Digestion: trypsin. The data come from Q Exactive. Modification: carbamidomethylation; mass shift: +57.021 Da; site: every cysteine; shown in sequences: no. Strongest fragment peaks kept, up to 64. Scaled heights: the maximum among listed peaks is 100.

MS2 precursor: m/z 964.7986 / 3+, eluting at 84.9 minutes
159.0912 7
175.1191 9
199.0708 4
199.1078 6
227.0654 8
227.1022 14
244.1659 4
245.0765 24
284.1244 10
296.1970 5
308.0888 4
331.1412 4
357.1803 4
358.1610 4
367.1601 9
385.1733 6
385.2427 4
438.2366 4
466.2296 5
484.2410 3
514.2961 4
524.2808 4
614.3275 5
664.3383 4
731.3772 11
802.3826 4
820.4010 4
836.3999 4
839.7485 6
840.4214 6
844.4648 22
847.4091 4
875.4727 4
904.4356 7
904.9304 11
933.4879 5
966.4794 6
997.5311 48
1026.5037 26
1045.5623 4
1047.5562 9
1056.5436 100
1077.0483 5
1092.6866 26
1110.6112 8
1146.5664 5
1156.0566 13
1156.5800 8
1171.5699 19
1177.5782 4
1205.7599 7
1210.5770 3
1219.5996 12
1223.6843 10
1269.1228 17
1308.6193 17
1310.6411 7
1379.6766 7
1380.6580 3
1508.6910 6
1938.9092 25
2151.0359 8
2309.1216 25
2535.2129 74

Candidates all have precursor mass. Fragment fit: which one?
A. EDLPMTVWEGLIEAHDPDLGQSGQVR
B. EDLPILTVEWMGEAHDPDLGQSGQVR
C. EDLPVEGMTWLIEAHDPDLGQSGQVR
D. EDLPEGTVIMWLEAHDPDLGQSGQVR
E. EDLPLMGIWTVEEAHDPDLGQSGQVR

D (EDLPEGTVIMWLEAHDPDLGQSGQVR).

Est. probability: 0.99
Assignments: imm(W) = 159.09 | y1 = 175.12 | int(PE-CO) = 199.11 | b2-H2O = 227.07 | int(PE) = 227.10 | b2 = 245.08 | int(PEG) = 284.12 | b3 = 358.16 | int(PEGT) = 385.17 | int(PEGTV) = 484.24 | y7 = 731.38 | y15-H2O++ = 802.38 | y8 = 844.46 | y16++ = 904.44 | y16++ M+1 = 904.93 | y18++ = 1026.50 | y10 = 1056.54 | y21-NH3++ = 1146.57 | y11 = 1171.57 | y22-H2O++ = 1210.58 | y22++ = 1219.60 | y12 = 1308.62 | y13 = 1379.68 | y14 = 1508.69 | y17 = 1938.91 | y19 = 2151.04 | y21 = 2309.12 | y23 = 2535.21